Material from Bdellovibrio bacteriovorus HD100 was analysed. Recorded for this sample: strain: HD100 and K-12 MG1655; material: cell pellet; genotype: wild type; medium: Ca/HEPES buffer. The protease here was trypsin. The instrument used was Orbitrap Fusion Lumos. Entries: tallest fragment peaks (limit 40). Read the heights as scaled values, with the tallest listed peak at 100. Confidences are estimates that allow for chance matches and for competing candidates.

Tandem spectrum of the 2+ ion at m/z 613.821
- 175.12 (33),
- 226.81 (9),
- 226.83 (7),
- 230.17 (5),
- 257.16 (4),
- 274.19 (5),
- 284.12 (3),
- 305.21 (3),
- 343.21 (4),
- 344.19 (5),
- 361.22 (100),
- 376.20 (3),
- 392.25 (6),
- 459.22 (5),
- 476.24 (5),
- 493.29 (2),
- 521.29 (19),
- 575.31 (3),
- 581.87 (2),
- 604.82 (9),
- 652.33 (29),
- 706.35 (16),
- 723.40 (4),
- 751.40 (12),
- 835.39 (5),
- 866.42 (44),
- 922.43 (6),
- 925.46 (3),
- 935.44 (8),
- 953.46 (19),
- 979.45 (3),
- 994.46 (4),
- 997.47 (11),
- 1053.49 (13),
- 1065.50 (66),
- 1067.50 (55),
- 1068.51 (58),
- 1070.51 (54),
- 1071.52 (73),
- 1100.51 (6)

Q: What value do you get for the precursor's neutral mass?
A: From (m/z − 1.00728) × 2 we get 1225.627 Da.

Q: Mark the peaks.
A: 175.12 -> y1; 274.19 -> y2; 361.22 -> y3; 476.24 -> y4; 575.31 -> y5; 706.35 -> y6; 835.39 -> y7; 392.25 -> b1; 521.29 -> b2; 652.33 -> b3; 751.40 -> b4; 866.42 -> b5; 953.46 -> b6; 257.16 -> y2-NH3; 343.21 -> y3-H2O; 344.19 -> y3-NH3; 459.22 -> y4-NH3; 935.44 -> b6-H2O; 493.29 -> a2; 723.40 -> a4; 925.46 -> a6; 604.82 -> parent-H2O++; 305.21 -> whole tag

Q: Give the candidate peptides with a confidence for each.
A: [TMTpro]-SEMVDSVR - 99%

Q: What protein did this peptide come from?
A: Biosynthetic arginine decarboxylase (speA, Q6MQU4), residues 617 to 624.

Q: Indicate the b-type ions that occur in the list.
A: b1, b2, b3, b4, b5 and b6.

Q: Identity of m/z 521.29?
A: m/z 521.29 represents b2, namely the first 2 residues (SE), charge 1+.